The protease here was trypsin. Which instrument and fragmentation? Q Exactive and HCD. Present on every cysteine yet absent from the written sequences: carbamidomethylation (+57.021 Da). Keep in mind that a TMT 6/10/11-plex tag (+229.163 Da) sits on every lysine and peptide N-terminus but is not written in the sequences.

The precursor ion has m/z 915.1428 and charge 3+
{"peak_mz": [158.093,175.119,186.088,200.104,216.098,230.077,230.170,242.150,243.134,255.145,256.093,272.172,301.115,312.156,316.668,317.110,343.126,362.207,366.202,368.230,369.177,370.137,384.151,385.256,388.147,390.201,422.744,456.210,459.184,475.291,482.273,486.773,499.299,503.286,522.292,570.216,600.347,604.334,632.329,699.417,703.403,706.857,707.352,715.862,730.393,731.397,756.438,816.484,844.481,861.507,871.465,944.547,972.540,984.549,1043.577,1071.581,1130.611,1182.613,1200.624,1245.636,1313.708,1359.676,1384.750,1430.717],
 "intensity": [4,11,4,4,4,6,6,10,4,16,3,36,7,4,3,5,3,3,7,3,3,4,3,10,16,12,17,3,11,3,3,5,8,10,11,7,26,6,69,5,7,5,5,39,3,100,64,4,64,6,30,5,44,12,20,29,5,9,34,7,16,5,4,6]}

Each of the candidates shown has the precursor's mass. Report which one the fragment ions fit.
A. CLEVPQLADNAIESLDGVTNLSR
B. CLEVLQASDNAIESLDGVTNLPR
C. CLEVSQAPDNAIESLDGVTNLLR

The peptide is CLEVLQASDNAIESLDGVTNLPR (B). Totals of matched b and y ions: 5 for A, 24 for B and 5 for C.

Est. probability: 99%
Fragment annotation:
| m/z | ion |
|---|---|
| 158.093 | y1-NH3 |
| 175.119 | y1 |
| 186.088 | int(NA) |
| 200.104 | int(QA) |
| 216.098 | int(TN) |
| 230.077 | int(DN) |
| 230.170 | cleaved tag |
| 242.150 | int(LQ) |
| 243.134 | int(LE) |
| 255.145 | y2-NH3 |
| 272.172 | y2 |
| 301.115 | int(DNA) |
| 317.110 | int(SDN) |
| 362.207 | a1 |
| 368.230 | y3-NH3 |
| 385.256 | y3 |
| 388.147 | int(ASDN) |
| 390.201 | b1 |
| 475.291 | a2 |
| 482.273 | y4-NH3 |
| 499.299 | y4 |
| 503.286 | b2 |
| 600.347 | y5 |
| 604.334 | a3 |
| 632.329 | b3 |
| 699.417 | y6 |
| 703.403 | a4 |
| 731.397 | b4 |
| 756.438 | y7 |
| 816.484 | a5 |
| 844.481 | b5 |
| 871.465 | y8 |
| 944.547 | a6 |
| 972.540 | b6 |
| 984.549 | y9 |
| 1043.577 | b7 |
| 1071.581 | y10 |
| 1130.611 | b8 |
| 1182.613 | y11-H2O |
| 1200.624 | y11 |
| 1245.636 | b9 |
| 1313.708 | y12 |
| 1359.676 | b10 |
| 1384.750 | y13 |
| 1430.717 | b11 |